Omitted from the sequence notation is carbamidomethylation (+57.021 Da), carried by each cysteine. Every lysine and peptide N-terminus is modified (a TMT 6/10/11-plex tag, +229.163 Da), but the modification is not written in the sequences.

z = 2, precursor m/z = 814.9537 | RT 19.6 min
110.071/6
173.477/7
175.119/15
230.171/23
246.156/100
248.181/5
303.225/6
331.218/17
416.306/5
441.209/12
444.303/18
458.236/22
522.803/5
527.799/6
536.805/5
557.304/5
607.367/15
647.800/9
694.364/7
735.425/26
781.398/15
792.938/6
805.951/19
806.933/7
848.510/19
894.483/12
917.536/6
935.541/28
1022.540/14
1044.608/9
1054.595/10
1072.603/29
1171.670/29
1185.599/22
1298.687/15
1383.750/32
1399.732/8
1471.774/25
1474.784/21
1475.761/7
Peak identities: 110.071 [imm. H], 175.119 [y1], 230.171 [cleaved tag], 246.156 [y2], 303.225 [a1], 331.218 [b1], 416.306 [a2], 441.209 [y4-NH3], 444.303 [b2], 458.236 [y4], 527.799 [b7-H2O(2+)], 536.805 [b7(2+)], 557.304 [y5], 607.367 [b3], 694.364 [y6], 735.425 [b4], 781.398 [y7], 805.951 [p-H2O(2+)], 848.510 [b5], 894.483 [y8], 917.536 [b6-H2O], 935.541 [b6], 1022.540 [y9], 1044.608 [a7], 1054.595 [b7-H2O], 1072.603 [b7], 1171.670 [b8], 1185.599 [y10], 1298.687 [y11], 1383.750 [b10]
Putative peptide: TLYQLSHVPDAR - 0.99
Formula: C70[13C]4H118N19[15N]O21
Calculated mass: 1627.8885 Da
Explained intensity: 85%
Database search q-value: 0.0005
Protein: Rhodanese domain-containing protein (CHLRE_01g028950v5, A0A2K3E6L6)
Position in protein: 63-74
Order not shown by the fragments: P9-D10

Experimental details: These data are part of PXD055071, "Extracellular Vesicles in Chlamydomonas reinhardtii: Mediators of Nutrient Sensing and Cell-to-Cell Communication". Material from Chlamydomonas reinhardtii was analysed. Peptides were generated by digestion with trypsin. The mass spectrometer used was Orbitrap Fusion, with HCD as the fragmentation method.